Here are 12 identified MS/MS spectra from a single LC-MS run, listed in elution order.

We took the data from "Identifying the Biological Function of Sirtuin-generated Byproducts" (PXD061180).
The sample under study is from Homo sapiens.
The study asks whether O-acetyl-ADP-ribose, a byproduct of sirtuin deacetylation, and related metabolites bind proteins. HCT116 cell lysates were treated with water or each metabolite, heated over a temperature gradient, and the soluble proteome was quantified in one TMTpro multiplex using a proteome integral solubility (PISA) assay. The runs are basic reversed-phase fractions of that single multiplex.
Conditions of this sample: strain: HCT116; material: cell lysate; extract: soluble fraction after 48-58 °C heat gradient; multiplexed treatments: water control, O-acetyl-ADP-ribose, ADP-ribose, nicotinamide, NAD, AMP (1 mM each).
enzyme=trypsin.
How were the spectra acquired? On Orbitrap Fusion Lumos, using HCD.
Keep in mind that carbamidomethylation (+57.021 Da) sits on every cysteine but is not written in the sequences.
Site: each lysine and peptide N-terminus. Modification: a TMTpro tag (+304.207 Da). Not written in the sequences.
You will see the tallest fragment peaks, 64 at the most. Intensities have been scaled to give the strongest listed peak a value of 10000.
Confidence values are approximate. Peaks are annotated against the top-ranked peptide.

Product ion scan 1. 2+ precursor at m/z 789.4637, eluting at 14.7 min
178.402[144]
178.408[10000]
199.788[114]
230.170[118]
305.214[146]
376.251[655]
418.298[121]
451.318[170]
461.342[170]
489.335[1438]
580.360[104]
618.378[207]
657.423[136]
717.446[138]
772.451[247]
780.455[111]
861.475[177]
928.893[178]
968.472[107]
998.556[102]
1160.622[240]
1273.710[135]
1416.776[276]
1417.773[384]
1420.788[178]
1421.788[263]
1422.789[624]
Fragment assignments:
* 305.214 = whole tag
* 418.298 = b1
* 451.318 = y1
* 461.342 = a2
* 489.335 = b2
* 580.360 = y2
* 618.378 = b3
* 717.446 = b4
* 780.455 = precursor-H2O++
* 861.475 = y5
* 998.556 = b7
* 1160.622 = y8
Proposed peptide: LAEVGSHEK 0.99
Elemental formula: C57[13C]14H118N14[15N]4O21
Monoisotopic mass: 1576.9070 Da
Mass error: +3.7 ppm
Bonds covered: 6 of 8
Protein's organism: Homo sapiens

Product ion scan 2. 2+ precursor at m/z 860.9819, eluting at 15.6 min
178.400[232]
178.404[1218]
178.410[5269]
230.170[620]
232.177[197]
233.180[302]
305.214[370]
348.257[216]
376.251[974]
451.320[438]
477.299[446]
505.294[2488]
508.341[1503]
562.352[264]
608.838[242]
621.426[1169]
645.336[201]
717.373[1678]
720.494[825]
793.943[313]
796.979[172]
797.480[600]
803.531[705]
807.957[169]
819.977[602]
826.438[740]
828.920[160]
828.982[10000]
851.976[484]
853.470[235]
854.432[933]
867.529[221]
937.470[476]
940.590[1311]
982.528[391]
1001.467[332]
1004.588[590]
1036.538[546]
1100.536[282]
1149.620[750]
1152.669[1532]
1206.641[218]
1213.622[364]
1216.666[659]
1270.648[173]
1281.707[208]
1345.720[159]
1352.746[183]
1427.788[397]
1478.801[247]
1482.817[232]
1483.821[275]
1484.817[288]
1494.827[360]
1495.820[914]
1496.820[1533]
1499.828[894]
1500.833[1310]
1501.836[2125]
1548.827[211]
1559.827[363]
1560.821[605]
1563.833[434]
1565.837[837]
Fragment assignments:
* 305.214 = whole tag
* 348.257 = a1
* 376.251 = b1
* 451.320 = y1
* 477.299 = a2
* 505.294 = b2
* 508.341 = y2
* 608.838 = y8++
* 621.426 = y3
* 717.373 = b4
* 720.494 = y4
* 803.531 = y5-CH4SO
* 826.438 = a5
* 828.982 = precursor-CH4SO++
* 851.976 = precursor-H2O++
* 854.432 = b5
* 867.529 = y5
* 937.470 = b6-CH4SO
* 940.590 = y6-CH4SO
* 1001.467 = b6
* 1004.588 = y6
* 1036.538 = b7-CH4SO
* 1100.536 = b7
* 1149.620 = b8-CH4SO
* 1152.669 = y8-CH4SO
* 1206.641 = b9-CH4SO
* 1213.622 = b8
* 1216.666 = y8
* 1270.648 = b9
* 1281.707 = y9-CH4SO
* 1345.720 = y9
Proposed peptide: AEPDHM[Oxidation]VLGK 0.99
Elemental formula: C63[13C]14H127N15[15N]4O22S
Monoisotopic mass: 1719.9475 Da
Mass error: +1.0 ppm
Bonds covered: 8 of 9
Protein's organism: Homo sapiens

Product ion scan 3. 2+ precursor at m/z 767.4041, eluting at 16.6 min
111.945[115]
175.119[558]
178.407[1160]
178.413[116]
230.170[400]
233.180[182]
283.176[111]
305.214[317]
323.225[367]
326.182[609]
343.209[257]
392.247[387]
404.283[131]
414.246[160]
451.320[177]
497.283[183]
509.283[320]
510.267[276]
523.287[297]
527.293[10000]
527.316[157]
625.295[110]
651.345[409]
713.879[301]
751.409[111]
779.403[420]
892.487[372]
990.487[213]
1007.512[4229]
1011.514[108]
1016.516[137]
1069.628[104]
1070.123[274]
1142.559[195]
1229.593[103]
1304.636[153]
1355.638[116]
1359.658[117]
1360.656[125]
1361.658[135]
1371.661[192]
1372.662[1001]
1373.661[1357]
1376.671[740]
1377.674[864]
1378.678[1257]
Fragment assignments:
* 175.119 = y1
* 305.214 = whole tag
* 326.182 = y3-NH3
* 343.209 = y3
* 392.247 = b1
* 509.283 = y5-H2O
* 510.267 = y5-NH3
* 523.287 = b2
* 527.293 = y5
* 625.295 = y6-NH3
* 651.345 = b3
* 751.409 = a4
* 779.403 = b4
* 892.487 = b5
* 990.487 = b6-NH3
* 1007.512 = b6
* 1011.514 = y9
* 1142.559 = y10
Proposed peptide: SMQQLDPSPAR 0.99
Elemental formula: C58[13C]7H109N17[15N]2O21S
Monoisotopic mass: 1532.7942 Da
Mass error: -0.3 ppm
Bonds covered: 8 of 10
Protein's organism: Homo sapiens

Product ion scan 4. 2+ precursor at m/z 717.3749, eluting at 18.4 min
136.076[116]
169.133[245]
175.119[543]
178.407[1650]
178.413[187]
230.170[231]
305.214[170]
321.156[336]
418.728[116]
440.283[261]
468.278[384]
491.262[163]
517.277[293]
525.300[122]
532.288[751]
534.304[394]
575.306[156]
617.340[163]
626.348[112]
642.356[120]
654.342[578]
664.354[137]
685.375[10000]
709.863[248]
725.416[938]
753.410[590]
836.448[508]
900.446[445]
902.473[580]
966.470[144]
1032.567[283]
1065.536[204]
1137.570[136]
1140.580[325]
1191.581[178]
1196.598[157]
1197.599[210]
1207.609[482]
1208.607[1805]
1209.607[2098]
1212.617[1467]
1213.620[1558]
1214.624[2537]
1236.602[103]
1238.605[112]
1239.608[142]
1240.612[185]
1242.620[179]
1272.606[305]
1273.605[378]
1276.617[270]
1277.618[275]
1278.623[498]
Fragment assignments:
* 136.076 = immonium Y
* 175.119 = y1
* 305.214 = whole tag
* 321.156 = y2-NH3
* 440.283 = a1
* 468.278 = b1
* 517.277 = y4-NH3
* 525.300 = b2
* 534.304 = y4
* 617.340 = y5-CH4SO
* 626.348 = a3
* 654.342 = b3
* 685.375 = precursor-CH4SO++
* 725.416 = a4
* 753.410 = b4
* 836.448 = b5-CH4SO
* 900.446 = b5
* 902.473 = y8-CH4SO
* 966.470 = y8
* 1032.567 = b7-CH4SO
Proposed peptide: YGEVM[Oxidation]PVYR 0.90
Elemental formula: C59[13C]7H101N13[15N]2O18S
Monoisotopic mass: 1432.7345 Da
Mass error: +0.5 ppm
Bonds covered: 6 of 8
Protein's organism: Homo sapiens

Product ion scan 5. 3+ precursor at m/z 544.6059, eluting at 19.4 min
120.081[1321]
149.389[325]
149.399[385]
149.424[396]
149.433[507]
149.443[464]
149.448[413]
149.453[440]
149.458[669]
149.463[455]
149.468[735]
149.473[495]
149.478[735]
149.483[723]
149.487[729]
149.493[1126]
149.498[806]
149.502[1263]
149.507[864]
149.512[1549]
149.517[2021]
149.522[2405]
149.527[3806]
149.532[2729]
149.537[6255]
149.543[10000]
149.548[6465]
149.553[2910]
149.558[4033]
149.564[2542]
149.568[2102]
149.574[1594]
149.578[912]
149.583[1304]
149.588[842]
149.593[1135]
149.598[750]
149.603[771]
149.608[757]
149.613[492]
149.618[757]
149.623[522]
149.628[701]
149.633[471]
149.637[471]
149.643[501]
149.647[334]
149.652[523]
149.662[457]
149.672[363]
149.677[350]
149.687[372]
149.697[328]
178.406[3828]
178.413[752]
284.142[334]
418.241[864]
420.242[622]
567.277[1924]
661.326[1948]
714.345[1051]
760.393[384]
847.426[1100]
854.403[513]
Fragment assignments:
* 120.081 = immonium F
* 418.241 = y4
* 420.242 = b1
* 567.277 = b2
* 661.326 = y7
* 714.345 = b3
* 760.393 = y8
* 847.426 = y9
* 854.403 = b5-H2O
Proposed peptide: DM[Oxidation]FASVGADGSVR 0.90
Elemental formula: C62[13C]7H111N17[15N]2O24S
Monoisotopic mass: 1630.7946 Da
Mass error: +0.8 ppm
Bonds covered: 7 of 12
Protein's organism: Homo sapiens

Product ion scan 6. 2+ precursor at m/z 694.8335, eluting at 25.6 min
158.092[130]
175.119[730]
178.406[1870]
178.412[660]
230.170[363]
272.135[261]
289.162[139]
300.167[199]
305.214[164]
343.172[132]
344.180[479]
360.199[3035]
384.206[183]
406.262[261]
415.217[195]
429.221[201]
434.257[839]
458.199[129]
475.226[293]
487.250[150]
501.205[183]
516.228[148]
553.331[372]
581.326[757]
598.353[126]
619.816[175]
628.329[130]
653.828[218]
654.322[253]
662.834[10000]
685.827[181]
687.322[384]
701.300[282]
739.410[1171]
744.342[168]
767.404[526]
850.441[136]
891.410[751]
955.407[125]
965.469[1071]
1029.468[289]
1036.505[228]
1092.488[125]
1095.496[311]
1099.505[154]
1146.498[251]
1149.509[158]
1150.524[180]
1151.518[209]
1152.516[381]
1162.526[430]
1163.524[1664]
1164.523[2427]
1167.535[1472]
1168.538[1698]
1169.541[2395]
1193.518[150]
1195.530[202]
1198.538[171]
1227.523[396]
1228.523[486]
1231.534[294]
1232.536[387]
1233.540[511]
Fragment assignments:
* 158.092 = y1-NH3
* 175.119 = y1
* 272.135 = y2-NH3
* 289.162 = y2
* 305.214 = whole tag
* 343.172 = y3-NH3
* 360.199 = y3
* 406.262 = a1
* 434.257 = b1
* 458.199 = y4-NH3
* 475.226 = y4
* 553.331 = a2
* 581.326 = b2
* 662.834 = precursor-CH4SO++
* 685.827 = precursor-H2O++
* 739.410 = a3
* 744.342 = y6-CH4SO
* 767.404 = b3
* 850.441 = b4-CH4SO
* 891.410 = y7-CH4SO
* 955.407 = y7
* 965.469 = b5-CH4SO
* 1029.468 = b5
* 1036.505 = b6-CH4SO
Proposed peptide: EFWM[Oxidation]DANR 0.99
Elemental formula: C55[13C]7H90N14[15N]2O18S
Monoisotopic mass: 1387.6515 Da
Mass error: +0.7 ppm
Bonds covered: 7 of 7
Protein's organism: Homo sapiens

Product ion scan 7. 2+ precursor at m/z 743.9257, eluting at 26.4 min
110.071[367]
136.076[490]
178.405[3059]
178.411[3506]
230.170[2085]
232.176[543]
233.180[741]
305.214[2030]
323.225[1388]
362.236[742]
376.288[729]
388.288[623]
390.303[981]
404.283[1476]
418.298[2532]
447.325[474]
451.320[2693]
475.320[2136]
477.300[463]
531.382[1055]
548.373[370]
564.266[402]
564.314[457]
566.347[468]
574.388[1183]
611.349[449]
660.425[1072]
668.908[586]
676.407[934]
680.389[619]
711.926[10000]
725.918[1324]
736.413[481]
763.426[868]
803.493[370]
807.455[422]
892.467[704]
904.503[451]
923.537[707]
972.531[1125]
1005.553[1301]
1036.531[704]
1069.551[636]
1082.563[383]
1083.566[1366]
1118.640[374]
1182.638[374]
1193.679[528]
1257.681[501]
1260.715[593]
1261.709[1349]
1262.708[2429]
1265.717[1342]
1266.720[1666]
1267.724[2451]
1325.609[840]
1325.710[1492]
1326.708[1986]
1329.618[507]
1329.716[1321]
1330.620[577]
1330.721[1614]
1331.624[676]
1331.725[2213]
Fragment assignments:
* 305.214 = whole tag
* 390.303 = a1
* 418.298 = b1
* 451.320 = y1
* 531.382 = b2
* 566.347 = y2
* 660.425 = b3
* 680.389 = y3
* 711.926 = precursor-CH4SO++
* 763.426 = y4-CH4SO
* 807.455 = b4
* 892.467 = y5-CH4SO
* 972.531 = b6-CH4SO
* 1005.553 = y6-CH4SO
* 1036.531 = b6
* 1069.551 = y6
Proposed peptide: ILEM[Oxidation]NDK 0.90
Elemental formula: C52[13C]14H113N11[15N]4O20S
Monoisotopic mass: 1485.8358 Da
Mass error: +0.7 ppm
Bonds covered: 6 of 6
Protein's organism: Homo sapiens

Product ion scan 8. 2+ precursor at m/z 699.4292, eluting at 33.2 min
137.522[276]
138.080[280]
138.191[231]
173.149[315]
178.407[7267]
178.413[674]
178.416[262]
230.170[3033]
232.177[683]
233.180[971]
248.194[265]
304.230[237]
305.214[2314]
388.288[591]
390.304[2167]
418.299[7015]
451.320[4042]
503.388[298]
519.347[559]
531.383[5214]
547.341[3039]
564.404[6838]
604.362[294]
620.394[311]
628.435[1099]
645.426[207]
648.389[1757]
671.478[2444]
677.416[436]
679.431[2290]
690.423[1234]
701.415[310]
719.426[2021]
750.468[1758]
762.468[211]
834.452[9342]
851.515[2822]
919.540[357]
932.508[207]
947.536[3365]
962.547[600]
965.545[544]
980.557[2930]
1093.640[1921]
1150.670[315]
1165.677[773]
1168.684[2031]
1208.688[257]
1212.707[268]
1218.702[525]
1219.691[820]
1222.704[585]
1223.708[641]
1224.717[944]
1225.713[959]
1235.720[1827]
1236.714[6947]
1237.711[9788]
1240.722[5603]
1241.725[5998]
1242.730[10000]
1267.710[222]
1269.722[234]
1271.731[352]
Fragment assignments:
* 305.214 = whole tag
* 390.304 = a1
* 418.299 = b1
* 451.320 = y1
* 519.347 = a2
* 547.341 = b2
* 564.404 = y2
* 620.394 = a3
* 648.389 = b3
* 679.431 = y3
* 690.423 = precursor-H2O++
* 701.415 = b4-H2O
* 719.426 = b4
* 750.468 = y4
* 834.452 = b5
* 851.515 = y5
* 919.540 = a6
* 947.536 = b6
* 962.547 = y6-H2O
* 980.557 = y6
Proposed peptide: LETADLK 0.99
Elemental formula: C50[13C]14H110N10[15N]4O19
Monoisotopic mass: 1396.8423 Da
Mass error: +1.1 ppm
Bonds covered: 6 of 6
Protein's organism: Homo sapiens

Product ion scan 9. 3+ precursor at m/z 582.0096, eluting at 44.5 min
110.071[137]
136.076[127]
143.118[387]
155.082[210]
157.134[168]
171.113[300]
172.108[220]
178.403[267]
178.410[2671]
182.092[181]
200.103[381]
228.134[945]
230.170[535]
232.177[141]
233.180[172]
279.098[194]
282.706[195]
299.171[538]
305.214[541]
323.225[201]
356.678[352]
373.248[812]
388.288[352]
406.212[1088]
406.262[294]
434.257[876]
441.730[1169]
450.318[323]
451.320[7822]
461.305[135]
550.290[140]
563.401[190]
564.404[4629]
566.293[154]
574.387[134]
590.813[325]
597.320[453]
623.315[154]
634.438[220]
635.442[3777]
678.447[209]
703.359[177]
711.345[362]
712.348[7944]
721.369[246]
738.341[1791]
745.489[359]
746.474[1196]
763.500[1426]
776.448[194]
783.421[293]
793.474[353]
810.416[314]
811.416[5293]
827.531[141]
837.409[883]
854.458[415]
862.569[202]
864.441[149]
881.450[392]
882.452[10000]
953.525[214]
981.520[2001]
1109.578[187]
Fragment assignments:
* 136.076 = immonium Y
* 143.118 = int(VA-CO)
* 171.113 = int(VA)
* 172.108 = int(QA-CO)
* 200.103 = int(QA)
* 228.134 = int(VQ)
* 279.098 = int(YD)
* 282.706 = y2++
* 299.171 = int(AVQ)
* 305.214 = whole tag
* 406.262 = a1
* 434.257 = b1
* 451.320 = y1
* 564.404 = y2
* 597.320 = b2
* 635.442 = y3
* 712.348 = b3
* 745.489 = y4-H2O
* 746.474 = y4-NH3
* 763.500 = y4
* 783.421 = a4
* 811.416 = b4
* 854.458 = a5
* 862.569 = y5
* 864.441 = b5-H2O
* 882.452 = b5
* 953.525 = a6
* 981.520 = b6
* 1109.578 = b7
Proposed peptide: EYDVAVQAIK 0.99
Elemental formula: C67[13C]14H132N14[15N]4O23
Monoisotopic mass: 1743.0064 Da
Mass error: +0.3 ppm
Bonds covered: 9 of 9
Protein's organism: Homo sapiens

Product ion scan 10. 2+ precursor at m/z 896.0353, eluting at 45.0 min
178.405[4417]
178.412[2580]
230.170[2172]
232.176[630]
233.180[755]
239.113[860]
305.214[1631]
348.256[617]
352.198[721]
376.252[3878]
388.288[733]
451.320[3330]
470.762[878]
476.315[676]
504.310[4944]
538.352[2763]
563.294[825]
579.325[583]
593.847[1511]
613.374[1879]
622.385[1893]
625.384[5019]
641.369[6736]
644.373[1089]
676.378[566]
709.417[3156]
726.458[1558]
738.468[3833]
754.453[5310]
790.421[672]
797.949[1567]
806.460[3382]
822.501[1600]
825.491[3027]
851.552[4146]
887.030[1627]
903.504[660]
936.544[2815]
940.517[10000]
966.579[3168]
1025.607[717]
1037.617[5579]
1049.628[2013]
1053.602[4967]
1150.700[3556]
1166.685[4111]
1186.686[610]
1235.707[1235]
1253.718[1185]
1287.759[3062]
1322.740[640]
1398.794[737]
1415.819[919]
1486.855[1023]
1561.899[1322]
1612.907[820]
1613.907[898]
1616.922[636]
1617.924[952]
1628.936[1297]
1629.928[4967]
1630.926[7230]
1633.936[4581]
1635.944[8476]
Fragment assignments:
* 305.214 = whole tag
* 348.256 = a1
* 376.252 = b1
* 451.320 = y1
* 470.762 = b6++
* 476.315 = a2
* 504.310 = b2
* 538.352 = y2
* 613.374 = a3
* 625.384 = y3
* 641.369 = b3
* 726.458 = a4
* 738.468 = y4
* 754.453 = b4
* 825.491 = b5
* 851.552 = y5
* 887.030 = precursor-H2O++
* 940.517 = b6
* 966.579 = y6
* 1025.607 = a7
* 1037.617 = y7
* 1053.602 = b7
* 1150.700 = y8
* 1166.685 = b8
* 1235.707 = b9-H2O
* 1253.718 = b9
* 1287.759 = y9
* 1322.740 = b10-H2O
* 1398.794 = y10-NH3
* 1415.819 = y10
Proposed peptide: AQHLADILSSK 0.99
Elemental formula: C67[13C]14H137N17[15N]4O23
Monoisotopic mass: 1790.0547 Da
Mass error: +0.7 ppm
Bonds covered: 10 of 10
Protein's organism: Homo sapiens

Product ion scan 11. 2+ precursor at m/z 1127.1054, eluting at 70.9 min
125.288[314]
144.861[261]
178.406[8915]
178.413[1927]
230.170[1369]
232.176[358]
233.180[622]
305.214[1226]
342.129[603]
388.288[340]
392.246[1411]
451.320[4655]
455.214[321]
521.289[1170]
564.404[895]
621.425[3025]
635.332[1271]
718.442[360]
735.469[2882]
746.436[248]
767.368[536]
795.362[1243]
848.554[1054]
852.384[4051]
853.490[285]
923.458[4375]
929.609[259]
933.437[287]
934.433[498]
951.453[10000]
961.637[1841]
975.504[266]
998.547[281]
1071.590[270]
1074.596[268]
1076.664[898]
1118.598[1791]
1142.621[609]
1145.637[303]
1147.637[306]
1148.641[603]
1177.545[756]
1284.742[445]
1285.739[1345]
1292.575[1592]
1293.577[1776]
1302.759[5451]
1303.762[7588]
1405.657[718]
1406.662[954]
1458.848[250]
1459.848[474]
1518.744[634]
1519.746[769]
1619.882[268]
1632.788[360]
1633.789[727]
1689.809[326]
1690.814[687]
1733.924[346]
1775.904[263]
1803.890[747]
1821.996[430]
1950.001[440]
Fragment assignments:
* 305.214 = whole tag
* 342.129 = int(PED)
* 392.246 = b1
* 451.320 = y1
* 455.214 = int(PEDL)
* 521.289 = b2
* 564.404 = y2
* 621.425 = y3
* 635.332 = b3
* 718.442 = y4-NH3
* 735.469 = y4
* 767.368 = a4
* 795.362 = b4
* 848.554 = y5
* 852.384 = b5
* 923.458 = a6
* 933.437 = b6-H2O
* 934.433 = b6-NH3
* 951.453 = b6
* 961.637 = y6
* 1076.664 = y7
* 1118.598 = precursor-NH3++
* 1177.545 = b8
* 1284.742 = y9-H2O
* 1285.739 = y9-NH3
* 1292.575 = b9
* 1293.577 = b9 iso1
* 1302.759 = y9
* 1303.762 = y9 iso1
* 1405.657 = b10
* 1406.662 = b10 iso1
* 1458.848 = y11
* 1518.744 = b11
* 1519.746 = b11 iso1
* 1632.788 = b12
* 1689.809 = b13
Proposed peptide: SENCGVPEDLLNGLK 0.99
Elemental formula: C84[13C]14H163N21[15N]4O32S
Monoisotopic mass: 2252.1968 Da
Mass error: -0.2 ppm
Bonds covered: 13 of 14
Protein's organism: Homo sapiens

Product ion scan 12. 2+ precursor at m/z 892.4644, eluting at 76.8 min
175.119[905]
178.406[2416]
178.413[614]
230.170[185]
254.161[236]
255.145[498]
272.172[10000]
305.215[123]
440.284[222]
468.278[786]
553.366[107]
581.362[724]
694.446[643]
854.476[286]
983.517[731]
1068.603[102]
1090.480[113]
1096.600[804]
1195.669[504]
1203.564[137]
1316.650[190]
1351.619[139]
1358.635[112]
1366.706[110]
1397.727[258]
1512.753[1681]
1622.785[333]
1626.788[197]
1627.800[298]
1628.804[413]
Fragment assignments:
* 175.119 = y1
* 254.161 = y2-H2O
* 255.145 = y2-NH3
* 272.172 = y2
* 305.215 = whole tag
* 440.284 = a1
* 468.278 = b1
* 553.366 = a2
* 581.362 = b2
* 694.446 = b3
* 854.476 = b4
* 983.517 = b5
* 1068.603 = a6
* 1090.480 = y9
* 1096.600 = b6
* 1195.669 = b7
* 1203.564 = y10
* 1316.650 = y11
* 1397.727 = b9
* 1512.753 = b10
Proposed peptide: YLLCELVSDDPR 0.99
Elemental formula: C72[13C]7H127N17[15N]2O25S
Monoisotopic mass: 1782.9147 Da
Mass error: -0.2 ppm
Bonds covered: 10 of 11
Protein's organism: Homo sapiens